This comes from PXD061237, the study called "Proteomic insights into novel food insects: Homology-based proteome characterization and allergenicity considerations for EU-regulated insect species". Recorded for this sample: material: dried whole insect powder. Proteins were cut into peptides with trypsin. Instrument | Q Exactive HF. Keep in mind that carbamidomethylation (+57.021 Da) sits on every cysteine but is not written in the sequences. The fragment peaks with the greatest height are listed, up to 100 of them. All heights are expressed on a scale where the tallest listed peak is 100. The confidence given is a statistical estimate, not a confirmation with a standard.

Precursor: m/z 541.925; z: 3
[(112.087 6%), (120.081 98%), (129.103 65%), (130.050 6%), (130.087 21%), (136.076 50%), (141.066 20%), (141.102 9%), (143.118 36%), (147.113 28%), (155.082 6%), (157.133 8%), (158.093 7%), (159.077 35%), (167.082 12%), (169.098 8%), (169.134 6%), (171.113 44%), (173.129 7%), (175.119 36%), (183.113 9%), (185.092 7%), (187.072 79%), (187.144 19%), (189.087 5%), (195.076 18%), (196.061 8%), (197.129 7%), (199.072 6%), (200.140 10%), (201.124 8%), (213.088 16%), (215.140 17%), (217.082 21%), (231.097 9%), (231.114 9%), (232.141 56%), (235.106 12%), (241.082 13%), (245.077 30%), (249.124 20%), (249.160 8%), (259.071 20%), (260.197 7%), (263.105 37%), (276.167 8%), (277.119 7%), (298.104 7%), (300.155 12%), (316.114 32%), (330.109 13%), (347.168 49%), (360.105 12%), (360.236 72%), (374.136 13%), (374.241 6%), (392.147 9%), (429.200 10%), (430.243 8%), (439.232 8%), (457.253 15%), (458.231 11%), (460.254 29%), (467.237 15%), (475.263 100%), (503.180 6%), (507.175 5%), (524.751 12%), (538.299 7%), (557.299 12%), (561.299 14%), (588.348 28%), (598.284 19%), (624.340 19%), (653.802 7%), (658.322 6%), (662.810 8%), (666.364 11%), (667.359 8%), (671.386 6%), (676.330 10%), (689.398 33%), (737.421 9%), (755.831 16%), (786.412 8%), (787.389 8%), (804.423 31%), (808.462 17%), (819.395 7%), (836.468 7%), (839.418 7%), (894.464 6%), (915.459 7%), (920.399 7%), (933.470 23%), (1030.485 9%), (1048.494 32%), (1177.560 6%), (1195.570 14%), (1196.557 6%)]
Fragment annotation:
112.087	R-NH3 immonium
120.081	F immonium
129.103	y1-H2O
130.087	y1-NH3
143.118	a2
147.113	y1
159.077	int(GE-CO)
171.113	b2
187.072	int(GE)
187.144	int(TL-CO)
189.087	int(DT-CO)
197.129	int(TL-H2O)
199.072	int(DT-H2O)
215.140	int(TL)
217.082	int(DT)
235.106	int(FD-CO)
245.077	int(DE)
249.124	int(EF-CO)
263.105	int(FD)
277.119	int(EF)
298.104	int(GEE-H2O)
300.155	b3
316.114	int(GEE)
360.105	int(DED)
360.236	y3
374.136	int(EFD-H2O)
392.147	int(EFD)
429.200	b4
457.253	y4-H2O
467.237	y8++
475.263	y4
507.175	int(FDED)
524.751	y9++
588.348	y5
598.284	y10++
653.802	y11-H2O++
662.810	y11++
671.386	y6-H2O
689.398	y6
755.831	y13++
786.412	y7-H2O
787.389	y7-NH3
804.423	y7
915.459	y8-H2O
933.470	y8
1030.485	y9-H2O
1048.494	y9
1177.560	y10-H2O
1195.570	y10
Plausible peptides:
#1 LGEEFDEDTLDGRK: 99%
Mods: none
Chemical formula: C68H106N18O28
Monoisotopic mass: 1622.7424 Da
Intensity explained: 64%
Backbone bonds with an ion: 12 of 13
Source protein: Fatty acid-binding protein, muscle (P41509)
Observed mass: 1622.753 Da
Order not shown by the fragments: G12-R13